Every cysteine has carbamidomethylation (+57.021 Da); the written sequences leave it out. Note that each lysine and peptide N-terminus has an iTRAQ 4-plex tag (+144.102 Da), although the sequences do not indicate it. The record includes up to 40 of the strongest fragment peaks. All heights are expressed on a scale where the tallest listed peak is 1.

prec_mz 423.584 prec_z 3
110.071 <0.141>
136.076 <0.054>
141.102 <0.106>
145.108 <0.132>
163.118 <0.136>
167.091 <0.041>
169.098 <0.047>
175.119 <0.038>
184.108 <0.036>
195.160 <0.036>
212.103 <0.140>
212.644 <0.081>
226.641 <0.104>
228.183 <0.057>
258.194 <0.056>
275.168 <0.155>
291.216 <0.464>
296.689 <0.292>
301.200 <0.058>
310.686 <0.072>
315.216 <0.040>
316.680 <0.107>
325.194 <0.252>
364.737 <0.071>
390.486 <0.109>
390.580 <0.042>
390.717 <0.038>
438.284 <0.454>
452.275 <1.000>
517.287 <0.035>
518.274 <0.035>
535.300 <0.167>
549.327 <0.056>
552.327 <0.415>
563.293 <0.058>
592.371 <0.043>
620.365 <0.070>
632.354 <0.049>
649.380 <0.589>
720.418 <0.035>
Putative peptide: IGHPAPNFK
ID confidence: 99%
Modifications: only the fixed ones
Chemical formula: C54[13C]6H93N15[15N]2O13
Monoisotopic mass: 1267.7281 Da
Matched intensity: 80%
Bonds covered: 8 of 8
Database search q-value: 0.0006
Taxon: Homo sapiens
Observed mass: 1267.730 Da
Order not shown by the fragments: none
Fragment matches:
Imm-H	110.071
int(PA-CO)	141.102
whole tag	145.108
int(PA)	169.098
int(PN-CO)	184.108
int(PN)	212.103
b3++	226.641
b1	258.194
b4++	275.168
y1	291.216
b5++	310.686
b2	315.216
y4-NH3++	316.680
y4++	325.194
y2	438.284
b3	452.275
y3-NH3	535.300
b4	549.327
y3	552.327
a5	592.371
b5	620.365
y4-NH3	632.354
y4	649.380
y5	720.418

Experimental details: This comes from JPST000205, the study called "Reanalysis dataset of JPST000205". Species sampled: Homo sapiens. iTRAQ 4-plex labelled peptides from HCT116 clones, SCX fractionation, reversed-phase LC-MS/MS on LTQ Orbitrap Velos with HCD (and CID) fragmentation. Proteolysis was carried out with trypsin. Instrument used: LTQ Orbitrap Velos.